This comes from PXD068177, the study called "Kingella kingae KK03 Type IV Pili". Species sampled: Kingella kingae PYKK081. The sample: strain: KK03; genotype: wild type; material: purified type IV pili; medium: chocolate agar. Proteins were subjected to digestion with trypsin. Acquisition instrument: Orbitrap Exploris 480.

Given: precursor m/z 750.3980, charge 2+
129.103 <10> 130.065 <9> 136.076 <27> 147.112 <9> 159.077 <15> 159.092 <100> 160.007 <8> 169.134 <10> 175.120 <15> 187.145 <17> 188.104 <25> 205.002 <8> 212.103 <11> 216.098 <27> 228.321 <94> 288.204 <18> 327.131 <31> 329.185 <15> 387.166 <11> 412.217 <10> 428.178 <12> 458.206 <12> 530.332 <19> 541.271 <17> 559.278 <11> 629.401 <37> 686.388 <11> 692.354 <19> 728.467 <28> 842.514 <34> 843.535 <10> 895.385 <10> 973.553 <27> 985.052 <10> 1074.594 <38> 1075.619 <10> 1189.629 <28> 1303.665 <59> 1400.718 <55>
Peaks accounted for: 169.134 -> a(2), 175.120 -> y(1), 212.103 -> internal PN, 288.204 -> y(2), 327.131 -> internal PND, 428.178 -> internal PNDT, 530.332 -> y(4), 629.401 -> y(5), 692.354 -> y(12)-NH3²⁺, 728.467 -> y(6), 842.514 -> y(7), 973.553 -> y(8), 1074.594 -> y(9), 1189.629 -> y(10), 1303.665 -> y(11), 1400.718 -> y(12)
What it could be:
  VPNDTMNVVLEIR (confident)
Elemental formula: C64H110N18O21S
Error: +0.1 ppm
Share of listed intensity explained: 48%
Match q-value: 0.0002
Protein match: Oxidative stress defense protein (NCTC10529_00312, A0AAX2J1D6)
Residues whose order the peaks leave open: L10-E11